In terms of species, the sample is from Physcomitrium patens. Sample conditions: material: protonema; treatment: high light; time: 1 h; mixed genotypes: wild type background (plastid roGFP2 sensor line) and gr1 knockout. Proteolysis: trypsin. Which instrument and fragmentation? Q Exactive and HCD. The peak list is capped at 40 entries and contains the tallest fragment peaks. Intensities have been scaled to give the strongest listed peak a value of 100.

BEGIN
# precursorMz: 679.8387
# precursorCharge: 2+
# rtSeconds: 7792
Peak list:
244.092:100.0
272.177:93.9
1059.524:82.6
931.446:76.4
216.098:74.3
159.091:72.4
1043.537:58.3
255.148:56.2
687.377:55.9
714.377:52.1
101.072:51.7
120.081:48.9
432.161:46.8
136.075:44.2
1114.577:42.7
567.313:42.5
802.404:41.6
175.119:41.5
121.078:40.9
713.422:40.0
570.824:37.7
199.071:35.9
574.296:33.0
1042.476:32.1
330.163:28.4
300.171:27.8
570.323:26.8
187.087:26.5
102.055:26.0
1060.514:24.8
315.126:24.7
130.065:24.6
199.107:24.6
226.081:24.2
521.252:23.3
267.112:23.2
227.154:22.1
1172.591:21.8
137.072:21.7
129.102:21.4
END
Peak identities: immonium Q (101.072) | immonium E (102.055) | immonium W (159.091) | y1 (175.119) | a2 (272.177) | b2 (300.171) | y9-H2O 2+ (521.252) | y5 (574.296) | y6 (687.377) | y7 (802.404) | y8 (931.446) | y9-NH3 (1042.476) | y10 (1172.591)
Proposed sequence: WLQEDLANVDR
Estimated confidence: near certain
Chemical formula: C59H91N17O20
Explained intensity: 35%
Backbone bonds with an ion: 7 of 10
Protein match: Purple acid phosphatase (LOC112275952, A0A7I4FFY1)
Residues: 415-425
Residues whose order the peaks leave open: A7-D10